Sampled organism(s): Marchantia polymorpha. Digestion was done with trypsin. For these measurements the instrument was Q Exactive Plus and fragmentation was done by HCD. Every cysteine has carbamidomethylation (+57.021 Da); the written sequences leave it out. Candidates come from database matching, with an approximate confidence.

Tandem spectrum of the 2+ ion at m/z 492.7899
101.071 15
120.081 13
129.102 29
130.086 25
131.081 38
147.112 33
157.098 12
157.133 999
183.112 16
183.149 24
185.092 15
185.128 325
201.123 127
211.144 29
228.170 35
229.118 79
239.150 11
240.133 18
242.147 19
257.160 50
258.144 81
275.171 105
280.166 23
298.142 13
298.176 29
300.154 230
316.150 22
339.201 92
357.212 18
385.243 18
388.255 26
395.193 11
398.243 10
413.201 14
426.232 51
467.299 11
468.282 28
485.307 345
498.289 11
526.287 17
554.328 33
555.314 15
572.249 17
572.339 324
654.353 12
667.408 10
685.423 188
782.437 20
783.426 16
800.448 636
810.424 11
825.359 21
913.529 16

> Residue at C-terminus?
K (lysine).

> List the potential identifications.
1. ALDISPLQK [0.99]

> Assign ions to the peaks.
101.071 → immonium Q
129.102 → y1-18
130.086 → y1-17
147.112 → y1
157.098 → internal SP-28
157.133 → a2
183.112 → internal IS-18
183.149 → internal PL-28
185.092 → internal SP
185.128 → b2
201.123 → internal IS
211.144 → internal PL
229.118 → internal LD
242.147 → internal LQ
257.160 → y2-18
258.144 → y2-17
275.171 → y2
280.166 → internal ISP-18
298.176 → internal ISP
300.154 → b3
316.150 → internal DIS
339.201 → internal PLQ
388.255 → y3
413.201 → internal DISP
426.232 → internal SPLQ
467.299 → y4-18
468.282 → y4-17
485.307 → y4
554.328 → y5-18
555.314 → y5-17
572.339 → y5
667.408 → y6-18
685.423 → y6
782.437 → y7-18
783.426 → y7-17
800.448 → y7
913.529 → y8

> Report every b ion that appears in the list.
b2 and b3.

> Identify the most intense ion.
The signal at m/z 157.133 is annotated a2: the first 2 residues (AL), charge 1+, minus CO.

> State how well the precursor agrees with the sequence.
The error is +0.1 ppm, given a calculated m/z of 492.7898.